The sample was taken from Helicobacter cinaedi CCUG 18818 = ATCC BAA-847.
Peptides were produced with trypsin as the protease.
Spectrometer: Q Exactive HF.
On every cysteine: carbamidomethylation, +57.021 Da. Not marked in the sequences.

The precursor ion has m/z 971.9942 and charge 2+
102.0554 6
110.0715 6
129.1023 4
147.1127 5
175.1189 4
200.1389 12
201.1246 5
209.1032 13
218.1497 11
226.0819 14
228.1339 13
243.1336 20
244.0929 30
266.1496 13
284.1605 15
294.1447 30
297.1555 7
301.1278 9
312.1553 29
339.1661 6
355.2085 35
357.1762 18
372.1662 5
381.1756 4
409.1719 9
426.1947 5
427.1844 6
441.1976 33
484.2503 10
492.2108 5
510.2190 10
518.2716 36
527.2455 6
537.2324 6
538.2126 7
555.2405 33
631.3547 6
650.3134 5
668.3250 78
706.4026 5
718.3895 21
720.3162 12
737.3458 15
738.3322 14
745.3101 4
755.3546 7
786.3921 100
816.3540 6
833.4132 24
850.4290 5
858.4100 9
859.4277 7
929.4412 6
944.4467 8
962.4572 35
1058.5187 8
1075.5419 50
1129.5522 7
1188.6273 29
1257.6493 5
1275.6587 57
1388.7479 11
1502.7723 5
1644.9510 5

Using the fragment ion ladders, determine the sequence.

Precursor m/z 971.9942 at 2+ works out to 1941.974 Da neutral mass.

The y series is read from the C-terminus and starts from water plus a proton (19.018):
y1 147.1127: +128.0949 = K
y2 218.1497: +71.0370 = A
y3 355.2085: +137.0588 = H
y4 518.2716: +163.0631 = Y
y5 631.3547: +113.0831 = L/I
y6 718.3895: +87.0348 = S
y7 833.4132: +115.0237 = D
y8 962.4572: +129.0440 = E
y9 1075.5419: +113.0847 = L/I
y10 1188.6273: +113.0854 = L/I
y11 1275.6587: +87.0314 = S
y12 1388.7479: +113.0892 = L/I
y13 1502.7723: +114.0244 = N
How far from the last y ion to MH+? 440.21 = an open gap

b ladder (N-terminus first), start = proton (1.007):
b? 312.1553: +311.1480 = an open gap
b? 441.1976: +129.0423 = E
b? 555.2405: +114.0429 = N
b? 668.3250: +113.0845 = L/I
b? 755.3546: +87.0296 = S

From these steps alone: [311.1480 Da]ENLSLLEDSLYHAK. I and L are not distinguished.

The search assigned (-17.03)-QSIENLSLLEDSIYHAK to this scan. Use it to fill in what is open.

(-17.03)-QSI weighs 311.148, for the gap of 311.1480.
Calculated mass 1941.968 Da; observed 1941.974 Da.

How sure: almost certain
Peaks accounted for:
- y1, 147.11
- y2, 218.15
- y3, 355.21
- y4, 518.27
- y5, 631.35
- y6, 718.39
- y7, 833.41
- y8, 962.46
- y9, 1075.54
- y10, 1188.63
- y11, 1275.66
- y12, 1388.75
- y13, 1502.77
- b3, 312.16
- b4, 441.20
- b5, 555.24
- b6, 668.33
- b7, 755.35
- y1-H2O, 129.10
- y2-H2O, 200.14
- y2-NH3, 201.12
- y8-H2O, 944.45
- y9-NH3, 1058.52
- y11-H2O, 1257.65
- b3-H2O, 294.14
- b5-H2O, 537.23
- b5-NH3, 538.21
- b6-H2O, 650.31
- b7-H2O, 737.35
- b7-NH3, 738.33
- b8-H2O, 850.43
- a3, 284.16
- a5, 527.25
- int. HA, 209.10
- int. EN-H2O, 226.08
- int. NL, 228.13
- int. IE, 243.13
- int. EN, 244.09
- int. YH, 301.13
- int. IEN-H2O, 339.17
- int. IEN, 357.18
- int. YHA, 372.17
- imm E, 102.06
- imm H, 110.07